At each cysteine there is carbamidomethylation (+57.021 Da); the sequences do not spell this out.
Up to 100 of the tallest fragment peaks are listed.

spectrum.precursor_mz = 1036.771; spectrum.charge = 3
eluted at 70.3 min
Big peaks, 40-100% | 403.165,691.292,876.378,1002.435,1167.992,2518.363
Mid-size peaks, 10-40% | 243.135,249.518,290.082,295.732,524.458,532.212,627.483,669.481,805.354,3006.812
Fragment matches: 691.29: y7; 805.35: y8 +N; 876.38: y9 +A; 1002.44: y20(2+); 1167.99: y23(2+) +SED; 243.14: b2 +LE; 403.17: b3 +C; 532.21: b4 +E; 290.08: int. EC
Possible identities:
* LECELESEDPDKGGNESDDLANGETGGDR - 90%
Formula: C121H190N36O58S
Cleavages seen: 8 of 28
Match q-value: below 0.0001
From protein: Transport and Golgi organization protein 1 homolog (Mia3, Q8BI84)
Residues: 1442-1470
Measured neutral mass: 3107.291 Da

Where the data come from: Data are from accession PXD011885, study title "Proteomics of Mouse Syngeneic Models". Organism(s): Mus musculus. Lysis in 100 mM sodium carbonate; 20,000 g pellet as membrane fraction solubilised in RIPA; FASP digestion with trypsin/LysC; nano-LC C18 EASY-Spray column on Q Exactive, label-free (LFQ). Sample conditions: strain: EL4; tumor type: T cell lymphoma; extract: membrane-enriched fraction. Peptides were generated by digestion with trypsin. Instrument used: Q Exactive. Fragmentation used: HCD.